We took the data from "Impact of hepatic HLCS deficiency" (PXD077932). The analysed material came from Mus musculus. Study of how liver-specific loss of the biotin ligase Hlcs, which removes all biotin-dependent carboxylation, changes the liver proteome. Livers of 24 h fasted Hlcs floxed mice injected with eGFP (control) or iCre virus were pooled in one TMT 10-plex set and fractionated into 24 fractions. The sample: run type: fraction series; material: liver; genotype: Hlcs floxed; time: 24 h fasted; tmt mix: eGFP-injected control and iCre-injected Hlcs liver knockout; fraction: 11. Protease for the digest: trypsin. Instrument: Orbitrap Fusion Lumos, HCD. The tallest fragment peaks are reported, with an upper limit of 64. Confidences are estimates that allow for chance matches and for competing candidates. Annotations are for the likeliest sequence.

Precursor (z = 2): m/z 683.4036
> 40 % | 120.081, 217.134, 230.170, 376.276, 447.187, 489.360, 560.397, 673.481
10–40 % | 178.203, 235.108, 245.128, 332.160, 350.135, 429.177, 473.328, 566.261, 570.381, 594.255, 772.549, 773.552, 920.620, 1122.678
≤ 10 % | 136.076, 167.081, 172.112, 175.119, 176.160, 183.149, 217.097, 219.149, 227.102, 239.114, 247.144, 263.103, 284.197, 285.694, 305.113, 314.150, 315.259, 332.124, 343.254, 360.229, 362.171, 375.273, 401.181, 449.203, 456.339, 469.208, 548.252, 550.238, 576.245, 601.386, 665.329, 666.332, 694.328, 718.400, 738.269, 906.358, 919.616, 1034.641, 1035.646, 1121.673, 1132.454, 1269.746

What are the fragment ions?
m/z 376.28: y1
m/z 217.13: a2
m/z 560.40: y3
m/z 673.48: y4
m/z 489.36: y2
m/z 120.08: F immonium
m/z 230.17: tag ion
m/z 447.19: b4
m/z 245.13: b2
m/z 772.55: y5
m/z 350.14: FSD internal
m/z 566.26: a5
m/z 332.16: b3
m/z 594.26: b5
m/z 429.18: b4-H2O
m/z 235.11: FS internal
m/z 332.12: FSD-H2O internal
m/z 919.62: y6
m/z 263.10: DF internal
m/z 314.15: b3-H2O
m/z 449.20: SDFV internal
m/z 1121.67: y8
m/z 247.14: FV internal
m/z 219.15: FV-CO internal
m/z 362.17: DFV internal
m/z 284.20: VLA internal
m/z 1034.64: y7
m/z 217.10: FS-H2O internal
m/z 360.23: FVL internal
m/z 576.25: b5-H2O

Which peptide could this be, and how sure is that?
PFSDFVLALK(tmt)
How sure: 99%
Other contenders: n/a

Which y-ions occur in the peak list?
y1, y2, y3, y4, y5, y6, y7 and y8.

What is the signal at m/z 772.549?
For m/z 772.549, the assignment is y5: the last 5 residues (VLALK), charge 1+.

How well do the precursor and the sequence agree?
m/z calculated: 683.4026. Resulting error: +1.4 ppm.

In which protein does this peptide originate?
Mitochondrial chaperone BCS1 (Bcs1l, Q9CZP5), residues 2 to 11.